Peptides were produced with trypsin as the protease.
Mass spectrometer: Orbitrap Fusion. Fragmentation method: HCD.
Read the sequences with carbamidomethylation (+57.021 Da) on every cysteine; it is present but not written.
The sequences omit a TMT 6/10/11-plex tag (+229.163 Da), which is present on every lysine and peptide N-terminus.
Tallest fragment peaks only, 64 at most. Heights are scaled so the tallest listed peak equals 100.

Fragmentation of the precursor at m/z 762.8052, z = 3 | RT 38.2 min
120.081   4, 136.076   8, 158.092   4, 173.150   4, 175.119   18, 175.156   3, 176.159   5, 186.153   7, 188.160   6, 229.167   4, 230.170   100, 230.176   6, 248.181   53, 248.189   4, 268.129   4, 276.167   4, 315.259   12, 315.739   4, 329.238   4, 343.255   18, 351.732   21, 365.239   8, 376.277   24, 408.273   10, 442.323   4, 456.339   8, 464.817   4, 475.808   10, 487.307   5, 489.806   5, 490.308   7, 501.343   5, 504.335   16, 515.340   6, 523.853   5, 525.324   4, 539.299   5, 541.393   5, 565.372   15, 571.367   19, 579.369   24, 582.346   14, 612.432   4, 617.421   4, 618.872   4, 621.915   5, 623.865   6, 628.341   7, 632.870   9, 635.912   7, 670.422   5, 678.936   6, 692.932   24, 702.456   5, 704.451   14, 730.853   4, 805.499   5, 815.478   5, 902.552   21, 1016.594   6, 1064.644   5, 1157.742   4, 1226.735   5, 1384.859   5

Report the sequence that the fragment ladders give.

The precursor has m/z 762.8052 and charge 3+, which gives a neutral mass of 2285.394 Da.

From a start of water plus a proton (19.018), the y ions read from the C-terminal end:
y1 376.277: +357.259 = K(+229.16)
y2 504.335: +128.058 = Q
y3 617.421: +113.086 = L/I
y4 704.451: +87.030 = S
y5 805.499: +101.048 = T
y6 902.552: +97.053 = P
y7 1016.594: +114.042 = N
The gap from the last y ion to the whole peptide (MH+) is 1269.81, which corresponds to a stretch of undetermined residues

b ladder as read from the N-terminus, with a proton (1.007) as the base:
b1 343.255: +342.248 = L/I with the terminal +229.16
b2 456.339: +113.084 = L/I
b3 571.367: +115.028 = D
b? 1384.859: +813.492 = a stretch of undetermined residues

From b 571.367, y 1016.594 and the neutral mass: 699.45 = a stretch of undetermined residues

Combined: LLD(699.45 Da)NPTSLQK. These steps give only the mass of each gap. Read L as L or I.

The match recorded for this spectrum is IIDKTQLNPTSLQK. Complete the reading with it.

Gap 699.45 -> K(tmt)TQL (699.448)
Peptide mass: 2285.393 Da (calculated).

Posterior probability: 0.99
Marked peaks:
ion	m/z
tag ion	230.170
b6²⁺	579.369
b8²⁺	692.932
y1	376.277
y6	902.552
b3	571.367
b1	343.255
y2	504.335
y4	704.451
a1	315.259
b2	456.339
b7²⁺	635.912
b5²⁺	515.340
y7	1016.594
b8	1384.859
y5	805.499
y2-NH3	487.307
y3	617.421
b4²⁺	464.817